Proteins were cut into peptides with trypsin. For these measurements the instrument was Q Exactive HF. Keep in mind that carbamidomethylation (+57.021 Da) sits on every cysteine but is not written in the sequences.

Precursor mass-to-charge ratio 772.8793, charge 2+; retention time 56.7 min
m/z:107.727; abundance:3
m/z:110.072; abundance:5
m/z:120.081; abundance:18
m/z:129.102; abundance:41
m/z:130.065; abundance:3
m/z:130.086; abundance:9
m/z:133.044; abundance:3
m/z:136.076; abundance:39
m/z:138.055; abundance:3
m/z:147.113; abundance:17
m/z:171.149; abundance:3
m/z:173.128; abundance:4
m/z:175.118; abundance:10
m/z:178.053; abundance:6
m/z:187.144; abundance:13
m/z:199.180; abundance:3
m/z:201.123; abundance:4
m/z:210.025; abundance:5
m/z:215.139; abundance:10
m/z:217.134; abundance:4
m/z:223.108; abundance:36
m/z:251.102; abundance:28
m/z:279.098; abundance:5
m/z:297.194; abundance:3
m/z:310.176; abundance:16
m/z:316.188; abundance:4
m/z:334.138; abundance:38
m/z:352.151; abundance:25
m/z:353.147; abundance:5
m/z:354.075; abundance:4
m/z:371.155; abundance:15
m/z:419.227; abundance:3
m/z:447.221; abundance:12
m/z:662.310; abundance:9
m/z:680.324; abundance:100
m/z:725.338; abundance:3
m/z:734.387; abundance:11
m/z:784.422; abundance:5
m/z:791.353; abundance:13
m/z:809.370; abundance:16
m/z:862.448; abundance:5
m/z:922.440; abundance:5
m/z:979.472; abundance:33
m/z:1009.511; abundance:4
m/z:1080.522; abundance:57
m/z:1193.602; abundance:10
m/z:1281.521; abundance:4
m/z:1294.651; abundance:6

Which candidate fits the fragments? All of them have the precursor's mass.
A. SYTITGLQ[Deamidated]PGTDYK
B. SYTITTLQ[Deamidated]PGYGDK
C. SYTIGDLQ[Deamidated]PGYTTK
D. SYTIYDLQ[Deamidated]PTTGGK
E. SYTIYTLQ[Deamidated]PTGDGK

Answer: A

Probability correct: 99%
Annotation:
y6	680.324
y10	1080.522
y1-H2O	129.102
imm. Y	136.076
b3-H2O	334.138
a2	223.108
y9	979.472
b2	251.102
b3	352.151
y1	147.113
y2	310.176
y7	809.370
internal PGTD	371.155
internal TI-CO	187.144
y7-H2O	791.353
b4-H2O	447.221
internal TI	215.139
y11	1193.602
y6-H2O	662.310
y1-NH3	130.086
y12	1294.651
internal DY	279.098
internal TIT	316.188